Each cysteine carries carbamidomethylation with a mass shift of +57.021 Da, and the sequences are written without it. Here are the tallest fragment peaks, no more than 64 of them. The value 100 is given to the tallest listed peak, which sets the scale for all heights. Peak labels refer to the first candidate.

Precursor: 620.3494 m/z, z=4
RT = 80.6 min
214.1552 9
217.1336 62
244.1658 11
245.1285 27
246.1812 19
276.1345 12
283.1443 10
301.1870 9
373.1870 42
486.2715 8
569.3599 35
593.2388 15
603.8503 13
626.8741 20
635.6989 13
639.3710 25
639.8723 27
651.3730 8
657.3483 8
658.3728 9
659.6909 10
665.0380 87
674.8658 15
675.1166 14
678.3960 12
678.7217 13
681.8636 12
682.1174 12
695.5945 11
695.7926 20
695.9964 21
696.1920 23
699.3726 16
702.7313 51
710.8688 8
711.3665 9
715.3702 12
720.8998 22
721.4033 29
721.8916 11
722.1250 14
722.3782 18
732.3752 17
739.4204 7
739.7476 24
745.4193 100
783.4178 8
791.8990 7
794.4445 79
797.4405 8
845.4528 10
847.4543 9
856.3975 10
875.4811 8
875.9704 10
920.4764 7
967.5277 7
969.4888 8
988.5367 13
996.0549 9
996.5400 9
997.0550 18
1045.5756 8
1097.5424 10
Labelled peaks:
a2+	217.1336
y2+	244.1658
b2+	245.1285
int FQ	276.1345
y3+	301.1870
b3+	373.1870
b4+	486.2715
y11++	569.3599
y12++	626.8741
y18+++	665.0380
y19+++	702.7313
y20+++	745.4193
y21+++	794.4445
y18-NH3++	988.5367
y18++	997.0550
Matches: {"PFQLPFRPQDDLLARALAQGPK": "fairly high"}
PTMs: none | Chemical formula: C114H180N32O30 | Precursor error: +5.7 ppm | Cleavages seen: 8 of 21 | Species: Homo sapiens | Order taken from the database: P5-D10, L12-Q19, P21-K22

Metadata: The sample material stems from Homo sapiens. Experimental condition: strain: U2OS; treatment: hydroxyurea; time: 24 h; extract: His10-SUMO-2 conjugate purification (denaturing). The proteins were cleaved with trypsin. The fragments were produced by HCD.